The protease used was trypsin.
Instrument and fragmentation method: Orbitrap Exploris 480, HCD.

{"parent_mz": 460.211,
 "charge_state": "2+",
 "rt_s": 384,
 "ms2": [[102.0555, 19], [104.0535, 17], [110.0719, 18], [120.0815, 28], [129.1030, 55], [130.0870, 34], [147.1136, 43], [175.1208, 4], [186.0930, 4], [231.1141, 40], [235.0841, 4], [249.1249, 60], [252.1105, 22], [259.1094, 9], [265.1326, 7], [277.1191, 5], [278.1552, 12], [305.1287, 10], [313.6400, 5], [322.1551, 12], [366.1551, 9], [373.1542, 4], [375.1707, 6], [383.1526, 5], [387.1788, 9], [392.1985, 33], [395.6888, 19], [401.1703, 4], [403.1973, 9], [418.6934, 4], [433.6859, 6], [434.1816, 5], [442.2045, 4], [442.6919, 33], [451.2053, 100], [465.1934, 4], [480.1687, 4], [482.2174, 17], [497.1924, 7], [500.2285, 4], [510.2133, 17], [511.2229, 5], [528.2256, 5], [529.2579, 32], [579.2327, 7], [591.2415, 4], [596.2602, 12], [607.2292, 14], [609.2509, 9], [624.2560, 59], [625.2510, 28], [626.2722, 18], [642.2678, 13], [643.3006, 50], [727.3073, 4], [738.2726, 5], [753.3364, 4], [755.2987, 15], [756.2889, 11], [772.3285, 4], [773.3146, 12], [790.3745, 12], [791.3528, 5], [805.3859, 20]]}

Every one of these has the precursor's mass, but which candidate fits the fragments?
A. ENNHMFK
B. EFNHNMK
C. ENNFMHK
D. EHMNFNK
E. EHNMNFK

The answer is EFNHNMK, option B. Matched b and y ions per candidate: 4 for A, 13 for B, 4 for C, 4 for D and 4 for E.

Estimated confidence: confident, 99%
Ions assigned:
  102.0555 a1
  104.0535 immonium M
  110.0719 immonium H
  120.0815 immonium F
  129.1030 y1-H2O
  130.0870 y1-NH3
  147.1136 y1
  249.1249 a2
  252.1105 int NH
  259.1094 b2-H2O
  265.1326 y4²⁺
  277.1191 b2
  278.1552 y2
  313.6400 y5-NH3²⁺
  322.1551 y5²⁺
  366.1551 int NHN
  373.1542 b3-H2O
  375.1707 y3-NH3
  383.1526 int HNM
  387.1788 y6-NH3²⁺
  392.1985 y3
  395.6888 y6²⁺
  451.2053 prec-H2O²⁺
  497.1924 int NHNM
  500.2285 a4
  510.2133 b4-H2O
  528.2256 b4
  529.2579 y4
  624.2560 b5-H2O
  626.2722 y5-NH3
  642.2678 b5
  643.3006 y5
  755.2987 b6-H2O
  756.2889 b6-NH3
  773.3146 b6
  790.3745 y6